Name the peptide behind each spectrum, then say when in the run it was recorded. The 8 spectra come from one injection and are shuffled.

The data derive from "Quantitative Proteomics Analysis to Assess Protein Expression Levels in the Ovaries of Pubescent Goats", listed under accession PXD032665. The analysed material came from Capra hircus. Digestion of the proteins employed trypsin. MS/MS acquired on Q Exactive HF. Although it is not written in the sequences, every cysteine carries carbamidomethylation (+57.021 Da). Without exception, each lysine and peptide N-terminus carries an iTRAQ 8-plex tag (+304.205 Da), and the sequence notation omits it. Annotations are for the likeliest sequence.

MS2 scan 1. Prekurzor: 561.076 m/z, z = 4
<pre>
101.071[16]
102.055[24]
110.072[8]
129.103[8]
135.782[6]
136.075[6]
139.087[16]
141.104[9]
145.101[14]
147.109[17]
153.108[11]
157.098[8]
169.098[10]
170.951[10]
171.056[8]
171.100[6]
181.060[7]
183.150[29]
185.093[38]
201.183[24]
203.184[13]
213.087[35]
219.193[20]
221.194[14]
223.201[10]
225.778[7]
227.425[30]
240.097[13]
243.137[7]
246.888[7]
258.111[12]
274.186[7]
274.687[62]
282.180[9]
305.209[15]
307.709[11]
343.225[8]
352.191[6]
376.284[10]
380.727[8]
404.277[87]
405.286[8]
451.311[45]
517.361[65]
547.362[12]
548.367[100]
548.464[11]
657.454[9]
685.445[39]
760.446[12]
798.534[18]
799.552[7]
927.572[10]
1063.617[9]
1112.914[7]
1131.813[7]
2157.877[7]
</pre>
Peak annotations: 101.071 -> imm. Q | 102.055 -> imm. E | 157.098 -> SP-CO internal | 169.098 -> PA internal | 185.093 -> SP internal | 213.087 -> PD internal | 274.687 -> y2²⁺ | 282.180 -> LPA internal | 305.209 -> tag ion | 376.284 -> a1 | 380.727 -> y4²⁺ | 404.277 -> b1 | 451.311 -> y1 | 517.361 -> b2 | 548.367 -> y2 | 657.454 -> a4 | 685.445 -> b4 | 760.446 -> y4 | 798.534 -> b5 | 927.572 -> b6
Plausible peptides:
- VLPALEQESPIPDPK: 99%
tR = 50.7 min

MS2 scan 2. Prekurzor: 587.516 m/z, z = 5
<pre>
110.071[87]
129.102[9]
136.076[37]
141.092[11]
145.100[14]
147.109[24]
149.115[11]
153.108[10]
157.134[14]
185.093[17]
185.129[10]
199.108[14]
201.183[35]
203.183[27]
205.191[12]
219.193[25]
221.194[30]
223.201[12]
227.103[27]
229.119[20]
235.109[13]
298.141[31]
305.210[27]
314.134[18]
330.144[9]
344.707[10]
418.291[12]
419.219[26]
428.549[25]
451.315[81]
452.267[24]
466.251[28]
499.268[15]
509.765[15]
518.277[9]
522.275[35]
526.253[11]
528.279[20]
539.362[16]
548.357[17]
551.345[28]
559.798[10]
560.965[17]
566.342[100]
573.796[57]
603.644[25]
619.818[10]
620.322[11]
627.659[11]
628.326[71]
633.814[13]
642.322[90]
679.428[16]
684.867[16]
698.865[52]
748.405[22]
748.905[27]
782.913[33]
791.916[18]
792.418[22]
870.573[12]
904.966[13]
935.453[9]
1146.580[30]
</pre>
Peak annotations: 110.071 -> imm. H | 157.134 -> AL-CO internal | 185.093 -> SP internal | 185.129 -> AL internal | 199.108 -> PE-CO internal | 227.103 -> PE internal | 229.119 -> LD internal | 298.141 -> PEA internal | 305.210 -> tag ion | 314.134 -> SPE internal | 344.707 -> b3²⁺ | 428.549 -> b8³⁺ | 451.315 -> y1 | 466.251 -> b9³⁺ | 499.268 -> b10³⁺ | 509.765 -> b6²⁺ | 528.279 -> b11³⁺ | 551.345 -> b2 | 566.342 -> y2 | 573.796 -> b7²⁺ | 603.644 -> b13³⁺ | 633.814 -> b8-NH3²⁺ | 642.322 -> b8²⁺ | 679.428 -> y3 | 698.865 -> b9²⁺ | 748.405 -> b10²⁺ | 748.905 -> b10²⁺ iso1 | 782.913 -> b11-H2O²⁺ | 791.916 -> b11²⁺ | 792.418 -> b11²⁺ iso1 | 904.966 -> b13²⁺ | 1146.580 -> b7
Plausible peptides:
- FVHSENQHLVSPEALDFLDK: 99%
tR = 49.0 min

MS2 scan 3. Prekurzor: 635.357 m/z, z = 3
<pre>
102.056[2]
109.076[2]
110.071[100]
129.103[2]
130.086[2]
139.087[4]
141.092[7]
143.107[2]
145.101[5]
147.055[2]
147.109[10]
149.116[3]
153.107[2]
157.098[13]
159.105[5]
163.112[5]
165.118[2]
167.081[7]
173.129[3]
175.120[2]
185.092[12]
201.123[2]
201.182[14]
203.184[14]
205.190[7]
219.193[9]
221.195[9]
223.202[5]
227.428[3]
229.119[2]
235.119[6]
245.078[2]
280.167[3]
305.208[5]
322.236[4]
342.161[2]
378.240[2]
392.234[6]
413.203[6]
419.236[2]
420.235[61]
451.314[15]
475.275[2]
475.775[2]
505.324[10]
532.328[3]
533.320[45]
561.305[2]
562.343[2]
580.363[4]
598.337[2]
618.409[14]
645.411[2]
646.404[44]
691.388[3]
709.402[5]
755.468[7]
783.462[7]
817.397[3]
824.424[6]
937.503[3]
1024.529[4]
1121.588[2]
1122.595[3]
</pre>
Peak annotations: 102.056 -> imm. E | 110.071 -> imm. H | 157.098 -> PS-CO internal | 167.081 -> PS-H2O internal | 173.129 -> SL-CO internal | 185.092 -> PS internal | 201.123 -> SL internal | 235.119 -> HP internal | 305.208 -> tag ion | 392.234 -> b4²⁺ | 413.203 -> PSLD internal | 420.235 -> b1 | 451.314 -> y1 | 475.275 -> b6-H2O²⁺ | 475.775 -> b6-H2O²⁺ iso1 | 505.324 -> a2 | 533.320 -> b2 | 561.305 -> y7²⁺ | 562.343 -> y2-H2O | 580.363 -> y2 | 598.337 -> b8²⁺ | 618.409 -> a3 | 646.404 -> b3 | 691.388 -> y3-H2O | 709.402 -> y3 | 755.468 -> a4 | 783.462 -> b4 | 824.424 -> y4 | 937.503 -> y5 | 1024.529 -> y6 | 1121.588 -> y7 | 1122.595 -> y7 iso1
Plausible peptides:
- DLLHPSLDEEK: 99%
tR = 36.5 min

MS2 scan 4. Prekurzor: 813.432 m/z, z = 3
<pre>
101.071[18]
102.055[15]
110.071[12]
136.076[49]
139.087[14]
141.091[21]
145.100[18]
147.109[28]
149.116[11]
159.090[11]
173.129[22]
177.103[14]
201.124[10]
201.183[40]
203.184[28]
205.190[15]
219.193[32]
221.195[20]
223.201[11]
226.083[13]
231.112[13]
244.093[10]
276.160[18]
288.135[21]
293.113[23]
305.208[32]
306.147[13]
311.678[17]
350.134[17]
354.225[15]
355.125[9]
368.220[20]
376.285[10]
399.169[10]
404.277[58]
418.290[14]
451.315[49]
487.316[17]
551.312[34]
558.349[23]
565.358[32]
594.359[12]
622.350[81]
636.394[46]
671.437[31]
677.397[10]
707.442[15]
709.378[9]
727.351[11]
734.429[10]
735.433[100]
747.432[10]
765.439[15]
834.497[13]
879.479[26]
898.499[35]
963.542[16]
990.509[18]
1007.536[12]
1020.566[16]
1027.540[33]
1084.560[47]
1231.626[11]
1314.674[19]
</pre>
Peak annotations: 101.071 -> imm. Q | 102.055 -> imm. E | 136.076 -> imm. Y | 173.129 -> TV-CO internal | 201.124 -> TV internal | 226.083 -> NE-H2O internal | 244.093 -> NE internal | 293.113 -> YE internal | 305.208 -> tag ion | 350.134 -> YEG internal | 376.285 -> a1 | 404.277 -> b1 | 451.315 -> y1 | 487.316 -> b2-CH4SO | 551.312 -> b2 | 558.349 -> b3-CH4SO | 565.358 -> y2 | 594.359 -> a3 | 622.350 -> b3 | 636.394 -> y3 | 671.437 -> b4-CH4SO | 707.442 -> a4 | 735.433 -> b4 | 747.432 -> y4-H2O | 765.439 -> y4 | 834.497 -> b5-CH4SO | 879.479 -> y5 | 898.499 -> b5 | 963.542 -> b6-CH4SO | 990.509 -> y6-NH3 | 1007.536 -> y6 | 1020.566 -> b7-CH4SO | 1027.540 -> b6 | 1084.560 -> b7 | 1231.626 -> b8 | 1314.674 -> b9-H2O
Plausible peptides:
- VM[Oxidation]AIYEGFTVQNEANK: 99%
tR = 49.6 min

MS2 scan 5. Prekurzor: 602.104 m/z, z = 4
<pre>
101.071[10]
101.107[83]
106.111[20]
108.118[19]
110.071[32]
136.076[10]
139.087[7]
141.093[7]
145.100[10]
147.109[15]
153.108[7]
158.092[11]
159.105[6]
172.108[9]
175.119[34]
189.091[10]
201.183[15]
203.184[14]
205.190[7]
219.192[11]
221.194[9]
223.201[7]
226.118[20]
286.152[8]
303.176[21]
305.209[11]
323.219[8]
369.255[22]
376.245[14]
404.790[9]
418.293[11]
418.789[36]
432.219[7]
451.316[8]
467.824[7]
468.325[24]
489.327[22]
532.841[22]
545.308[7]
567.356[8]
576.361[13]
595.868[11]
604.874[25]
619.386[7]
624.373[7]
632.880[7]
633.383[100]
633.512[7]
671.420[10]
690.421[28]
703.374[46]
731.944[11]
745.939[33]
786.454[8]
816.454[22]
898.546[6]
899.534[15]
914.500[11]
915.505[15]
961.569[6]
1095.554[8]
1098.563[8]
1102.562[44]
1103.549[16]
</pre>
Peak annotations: 101.071 -> imm. Q | 158.092 -> y1-NH3 | 175.119 -> y1 | 226.118 -> PQ internal | 286.152 -> y2-NH3 | 303.176 -> y2 | 305.209 -> tag ion | 369.255 -> b1²⁺ | 418.789 -> b2²⁺ | 432.219 -> y3 | 468.325 -> b3²⁺ | 532.841 -> b4²⁺ | 545.308 -> y4 | 567.356 -> b5-H2O²⁺ | 576.361 -> b5²⁺ | 595.868 -> b6-H2O²⁺ | 604.874 -> b6²⁺ | 624.373 -> b7-H2O²⁺ | 633.383 -> b7²⁺ | 703.374 -> y6 | 745.939 -> b9²⁺ | 786.454 -> b10-H2O²⁺ | 816.454 -> y7 | 915.505 -> y8
Plausible peptides:
- KVVESGGPQVLTGLEQR: 99%
tR = 40.3 min

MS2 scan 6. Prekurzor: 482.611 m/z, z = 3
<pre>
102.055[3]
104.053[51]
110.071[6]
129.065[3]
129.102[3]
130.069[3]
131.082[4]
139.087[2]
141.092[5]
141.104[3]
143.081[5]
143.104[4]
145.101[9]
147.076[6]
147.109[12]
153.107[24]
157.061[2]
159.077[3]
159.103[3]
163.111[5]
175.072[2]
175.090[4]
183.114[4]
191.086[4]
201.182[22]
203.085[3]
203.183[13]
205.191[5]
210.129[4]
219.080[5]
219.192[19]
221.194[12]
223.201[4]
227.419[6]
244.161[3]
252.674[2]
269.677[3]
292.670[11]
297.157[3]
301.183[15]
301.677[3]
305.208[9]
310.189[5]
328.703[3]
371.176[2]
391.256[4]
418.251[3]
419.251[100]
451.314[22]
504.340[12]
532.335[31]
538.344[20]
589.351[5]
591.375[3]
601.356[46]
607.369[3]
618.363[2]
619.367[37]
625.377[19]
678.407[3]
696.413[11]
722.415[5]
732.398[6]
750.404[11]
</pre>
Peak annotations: 104.053 -> imm. M | 131.082 -> AS-CO internal | 147.076 -> SS-CO internal | 157.061 -> SS-H2O internal | 159.077 -> AS internal | 175.072 -> SS internal | 175.090 -> MA-CO internal | 203.085 -> MA internal | 219.080 -> SM internal | 269.677 -> y2²⁺ | 305.208 -> tag ion | 391.256 -> a1 | 419.251 -> b1 | 451.314 -> y1 | 504.340 -> a2 | 532.335 -> b2 | 538.344 -> y2 | 591.375 -> a3 | 601.356 -> b3-H2O | 607.369 -> y3-H2O | 619.367 -> b3 | 625.377 -> y3 | 678.407 -> y4-H2O | 696.413 -> y4 | 722.415 -> a4 | 732.398 -> b4-H2O | 750.404 -> b4
Plausible peptides:
- NISMASSK: 99%
tR = 28.9 min

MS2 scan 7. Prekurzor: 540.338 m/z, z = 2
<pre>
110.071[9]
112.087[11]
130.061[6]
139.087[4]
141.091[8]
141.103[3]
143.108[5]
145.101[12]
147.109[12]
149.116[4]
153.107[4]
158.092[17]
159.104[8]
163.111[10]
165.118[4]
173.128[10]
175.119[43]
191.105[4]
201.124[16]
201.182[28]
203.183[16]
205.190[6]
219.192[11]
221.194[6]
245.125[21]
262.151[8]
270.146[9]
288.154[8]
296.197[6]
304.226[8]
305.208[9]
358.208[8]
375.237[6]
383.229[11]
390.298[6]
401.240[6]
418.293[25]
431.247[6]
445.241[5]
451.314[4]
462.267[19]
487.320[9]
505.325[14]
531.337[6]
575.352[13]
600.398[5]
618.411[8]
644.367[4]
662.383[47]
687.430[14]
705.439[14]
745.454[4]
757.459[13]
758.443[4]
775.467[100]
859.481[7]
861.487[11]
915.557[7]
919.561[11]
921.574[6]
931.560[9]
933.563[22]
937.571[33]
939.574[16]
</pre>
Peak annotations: 112.087 -> imm. R-NH3 | 158.092 -> y1-NH3 | 175.119 -> y1 | 245.125 -> y2-NH3 | 262.151 -> y2 | 270.146 -> SLS-H2O internal | 288.154 -> SLS internal | 358.208 -> y3-NH3 | 375.237 -> y3 | 390.298 -> a1 | 401.240 -> SLSL internal | 418.293 -> b1 | 445.241 -> y4-NH3 | 462.267 -> y4 | 487.320 -> b2-H2O | 505.325 -> b2 | 531.337 -> precursor-H2O²⁺ | 575.352 -> y5 | 600.398 -> b3-H2O | 618.411 -> b3 | 644.367 -> y6-H2O | 662.383 -> y6 | 687.430 -> b4-H2O | 705.439 -> b4
Plausible peptides:
- LSLSLSR: 99%
tR = 39.2 min

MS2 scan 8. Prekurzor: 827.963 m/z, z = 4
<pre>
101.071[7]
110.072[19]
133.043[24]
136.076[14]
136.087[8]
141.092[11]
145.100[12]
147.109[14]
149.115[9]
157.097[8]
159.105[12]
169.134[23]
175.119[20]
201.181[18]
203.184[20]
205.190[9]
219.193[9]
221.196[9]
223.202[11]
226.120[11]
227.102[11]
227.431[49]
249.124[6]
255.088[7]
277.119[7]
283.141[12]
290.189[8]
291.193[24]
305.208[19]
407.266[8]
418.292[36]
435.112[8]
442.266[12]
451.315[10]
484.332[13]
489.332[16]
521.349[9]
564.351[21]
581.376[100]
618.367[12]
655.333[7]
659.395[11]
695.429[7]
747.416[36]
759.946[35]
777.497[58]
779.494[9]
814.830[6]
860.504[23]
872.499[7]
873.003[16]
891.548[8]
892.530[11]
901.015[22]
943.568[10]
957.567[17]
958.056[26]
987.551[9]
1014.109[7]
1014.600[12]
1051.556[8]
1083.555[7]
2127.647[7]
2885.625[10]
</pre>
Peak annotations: 101.071 -> imm. Q | 133.043 -> imm. C(cam) | 175.119 -> y1 | 226.120 -> PQ internal | 227.102 -> EP internal | 283.141 -> PQG internal | 291.193 -> y5²⁺ | 407.266 -> VPPL internal | 418.292 -> b1 | 435.112 -> CCN internal | 484.332 -> y4 | 489.332 -> b2 | 564.351 -> y5-NH3 | 581.376 -> y5 | 618.367 -> b3 | 695.429 -> b7²⁺ | 747.416 -> b4 | 759.946 -> b8²⁺ | 777.497 -> y7 | 860.504 -> b5 | 872.499 -> b10²⁺ | 891.548 -> y8 | 901.015 -> b11²⁺ | 957.567 -> b6 | 1014.109 -> b13²⁺ | 1051.556 -> y9
Plausible peptides:
- IAEELPKEPQGIIACCNPVPPLVR: 99%
tR = 51.4 min